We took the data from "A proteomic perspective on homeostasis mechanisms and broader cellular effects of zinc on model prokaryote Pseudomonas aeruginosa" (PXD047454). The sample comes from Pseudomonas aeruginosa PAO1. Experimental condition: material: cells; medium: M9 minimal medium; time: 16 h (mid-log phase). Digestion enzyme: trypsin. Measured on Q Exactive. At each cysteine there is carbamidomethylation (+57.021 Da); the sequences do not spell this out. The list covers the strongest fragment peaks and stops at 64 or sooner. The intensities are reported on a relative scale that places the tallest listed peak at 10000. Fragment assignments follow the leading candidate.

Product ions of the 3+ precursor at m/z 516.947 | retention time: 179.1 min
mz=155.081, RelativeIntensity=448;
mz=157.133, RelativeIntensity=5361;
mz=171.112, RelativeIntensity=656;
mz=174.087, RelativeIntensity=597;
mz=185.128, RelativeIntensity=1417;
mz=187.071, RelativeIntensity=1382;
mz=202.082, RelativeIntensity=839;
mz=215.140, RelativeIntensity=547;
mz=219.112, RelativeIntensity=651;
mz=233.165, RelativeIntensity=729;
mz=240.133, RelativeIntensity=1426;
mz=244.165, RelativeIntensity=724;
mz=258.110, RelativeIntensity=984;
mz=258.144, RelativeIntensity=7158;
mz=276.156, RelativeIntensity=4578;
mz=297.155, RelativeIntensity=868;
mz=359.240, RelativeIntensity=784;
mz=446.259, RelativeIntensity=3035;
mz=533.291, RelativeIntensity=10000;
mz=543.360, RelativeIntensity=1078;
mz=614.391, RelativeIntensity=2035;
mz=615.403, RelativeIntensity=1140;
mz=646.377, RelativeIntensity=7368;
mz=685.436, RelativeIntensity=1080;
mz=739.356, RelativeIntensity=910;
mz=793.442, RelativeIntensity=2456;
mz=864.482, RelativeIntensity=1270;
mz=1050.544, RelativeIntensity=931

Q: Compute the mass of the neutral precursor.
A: Subtract 1.00728 from the m/z and multiply the result by 3: 1547.819 Da.

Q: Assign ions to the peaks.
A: [(276.156, "y2 +EK"), (446.259, "y4 +GI"), (533.291, "y5 +S"), (646.377, "y6 +L"), (793.442, "y7 +F"), (864.482, "y8 +A"), (1050.544, "y10 +GE"), (185.128, "b2 +AL"), (258.144, "y2-H2O"), (739.356, "b8-NH3"), (157.133, "a2"), (171.112, "int(LG)"), (174.087, "int(NS-CO)"), (187.071, "int(GE)"), (202.082, "int(NS)"), (219.112, "int(AF)"), (258.110, "int(GEA)")]

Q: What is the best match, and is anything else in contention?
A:
1. ALNSLGEAFLSGIEK (confident, 99%)

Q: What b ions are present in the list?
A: b2.